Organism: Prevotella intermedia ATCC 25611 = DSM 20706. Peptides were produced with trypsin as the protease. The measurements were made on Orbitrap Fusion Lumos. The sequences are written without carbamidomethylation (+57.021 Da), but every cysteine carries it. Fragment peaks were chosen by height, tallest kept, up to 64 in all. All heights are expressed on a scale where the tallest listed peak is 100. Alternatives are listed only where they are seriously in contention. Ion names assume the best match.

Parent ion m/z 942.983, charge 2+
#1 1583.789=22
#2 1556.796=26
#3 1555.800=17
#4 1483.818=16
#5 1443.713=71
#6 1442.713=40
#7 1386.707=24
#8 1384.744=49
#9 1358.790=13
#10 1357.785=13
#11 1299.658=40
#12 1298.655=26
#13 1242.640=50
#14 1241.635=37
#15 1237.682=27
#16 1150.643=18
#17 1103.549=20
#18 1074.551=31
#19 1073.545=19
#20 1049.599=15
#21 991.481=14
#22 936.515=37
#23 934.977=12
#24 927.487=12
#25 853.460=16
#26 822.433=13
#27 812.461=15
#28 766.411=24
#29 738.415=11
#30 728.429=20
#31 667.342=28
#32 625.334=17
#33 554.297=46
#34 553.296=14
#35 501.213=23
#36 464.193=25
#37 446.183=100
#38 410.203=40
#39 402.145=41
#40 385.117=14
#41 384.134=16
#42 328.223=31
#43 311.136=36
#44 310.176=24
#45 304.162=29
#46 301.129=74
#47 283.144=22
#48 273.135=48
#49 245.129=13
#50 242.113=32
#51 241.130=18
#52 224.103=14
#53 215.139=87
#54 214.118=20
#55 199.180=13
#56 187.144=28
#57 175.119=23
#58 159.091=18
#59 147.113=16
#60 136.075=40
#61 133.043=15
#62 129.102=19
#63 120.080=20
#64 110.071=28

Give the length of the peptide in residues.
Residue count: 16.

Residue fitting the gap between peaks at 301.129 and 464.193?
Measured gap 163.064 versus residue mass 163.063: a match to tyrosine (Y).

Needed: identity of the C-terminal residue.
Residue: lysine (K).

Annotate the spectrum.
147.113 [y1 +K], 310.176 [y2 +Y], 554.297 [y4 +PF], 625.334 [y5 +A], 738.415 [y6 +I], 301.129 [b2 +HY], 464.193 [b3 +Y], 129.102 [y1-H2O], 1357.785 [y13-CH4SO], 446.183 [b3-H2O], 1242.640 [b11-H2O], 273.135 [a2], 110.071 [Imm-H], 120.080 [Imm-F], 136.075 [Imm-Y], 1358.790 [y13-CH4SO isotope]

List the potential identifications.
- HYYPALM[Oxidation]VGVIAPFYK (prob. 90%)

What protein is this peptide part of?
TonB-dependent receptor (CLI71_04205, A0A2A6EGH3), residues 621 to 636; it is shared, with other genes numbering 6.

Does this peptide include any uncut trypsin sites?
Zero missed sites.

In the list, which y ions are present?
y1, y2, y4, y5 and y6.